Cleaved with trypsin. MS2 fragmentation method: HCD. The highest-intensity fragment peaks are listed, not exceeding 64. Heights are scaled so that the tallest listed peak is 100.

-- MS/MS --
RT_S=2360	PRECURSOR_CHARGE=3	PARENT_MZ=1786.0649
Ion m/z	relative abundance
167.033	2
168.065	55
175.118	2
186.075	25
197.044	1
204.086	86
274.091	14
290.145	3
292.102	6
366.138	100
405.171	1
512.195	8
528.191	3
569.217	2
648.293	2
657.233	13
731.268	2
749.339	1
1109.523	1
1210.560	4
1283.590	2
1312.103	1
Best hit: SLGSGGSVSQLFSNFTGSVDDR, glycosylated (about 3139 Da of glycan, composition uncertain) [high]
Measured neutral mass: 5355.173 Da
Fragment assignments:
y1	175.118
y2	290.145
y3	405.171
y6	648.293
y7	749.339
ox HexNAc-2H2O	168.065
ox HexNAc-H2O	186.075
ox HexNAc	204.086
ox NeuAc-H2O	274.091
ox NeuAc	292.102
ox HexHexNAc	366.138
ox HexHexNAcFuc	512.195
ox Hex2HexNAc	528.191
ox HexHexNAcNeuAc	657.233
Y1++	1210.560
Y1+Fuc++	1283.590
Y2++	1312.103